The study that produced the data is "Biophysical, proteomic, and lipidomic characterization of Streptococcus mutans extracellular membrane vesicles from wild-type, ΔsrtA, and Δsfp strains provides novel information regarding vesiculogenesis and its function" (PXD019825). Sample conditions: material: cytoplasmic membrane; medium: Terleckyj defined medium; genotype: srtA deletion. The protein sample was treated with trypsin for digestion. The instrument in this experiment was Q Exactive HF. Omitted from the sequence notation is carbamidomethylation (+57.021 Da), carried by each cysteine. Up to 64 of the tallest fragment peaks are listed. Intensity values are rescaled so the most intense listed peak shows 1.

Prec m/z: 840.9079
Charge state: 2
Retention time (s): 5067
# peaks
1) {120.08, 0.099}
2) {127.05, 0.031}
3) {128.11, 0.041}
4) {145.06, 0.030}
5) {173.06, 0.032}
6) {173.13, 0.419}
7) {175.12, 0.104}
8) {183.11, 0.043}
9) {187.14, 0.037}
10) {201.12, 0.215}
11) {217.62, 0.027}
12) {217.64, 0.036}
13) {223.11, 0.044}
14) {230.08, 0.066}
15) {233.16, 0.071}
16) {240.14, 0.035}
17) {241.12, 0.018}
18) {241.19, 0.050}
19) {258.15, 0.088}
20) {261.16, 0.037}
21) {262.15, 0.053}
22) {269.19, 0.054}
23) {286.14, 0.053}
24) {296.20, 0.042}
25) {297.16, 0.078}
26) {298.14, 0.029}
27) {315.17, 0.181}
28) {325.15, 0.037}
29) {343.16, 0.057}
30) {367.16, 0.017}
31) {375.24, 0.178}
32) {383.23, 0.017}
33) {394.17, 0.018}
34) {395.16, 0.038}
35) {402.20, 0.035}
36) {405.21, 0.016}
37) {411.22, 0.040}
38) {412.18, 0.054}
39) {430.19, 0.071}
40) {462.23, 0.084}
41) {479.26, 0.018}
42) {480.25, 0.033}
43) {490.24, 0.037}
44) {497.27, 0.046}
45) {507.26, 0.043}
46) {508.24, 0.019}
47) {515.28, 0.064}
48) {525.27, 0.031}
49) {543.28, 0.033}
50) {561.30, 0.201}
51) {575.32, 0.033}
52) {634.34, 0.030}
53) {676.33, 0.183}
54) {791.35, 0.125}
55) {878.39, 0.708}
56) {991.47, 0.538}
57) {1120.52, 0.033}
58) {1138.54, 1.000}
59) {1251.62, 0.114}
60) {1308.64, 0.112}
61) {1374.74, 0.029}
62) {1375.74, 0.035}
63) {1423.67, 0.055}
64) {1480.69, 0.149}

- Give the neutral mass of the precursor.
  Computed: 1679.801 Da. Method: (m/z − 1.00728) × 2.

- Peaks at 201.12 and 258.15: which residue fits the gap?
  Measured gap 57.03 versus residue mass 57.02: a match to glycine (G).

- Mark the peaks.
  y10	1138.54
y8	878.39
y9	991.47
a2	173.13
b2	201.12
y5	561.30
y6	676.33
y3	375.24
y14	1480.69
y7	791.35
y11	1251.62
y12	1308.64
y1	175.12
imm(F)	120.08
b3	258.15
internal IF-CO	233.16
b5	430.19
internal GN[+0.9840]G	230.08
a6	515.28
internal LGN[+0.9840]G	343.16
y13	1423.67
b5-H2O	412.18
internal LGN[+0.9840]	286.14
b2-H2O	183.11
internal IF	261.16
b3-H2O	240.14
a5	402.20
b11	1120.52
b6	543.28
internal GN[+0.9840]	173.06
b6-H2O	525.27
internal GN[+0.9840]-CO	145.06

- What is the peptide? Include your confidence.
  SLGN[+0.9840]GIFLSDDADTVR
Certainty: 0.99

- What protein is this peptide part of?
  Tryptophan--tRNA ligase (trpS, Q8DRR1), residues 206 to 221.

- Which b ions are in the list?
  b2, b3, b5, b6 and b11.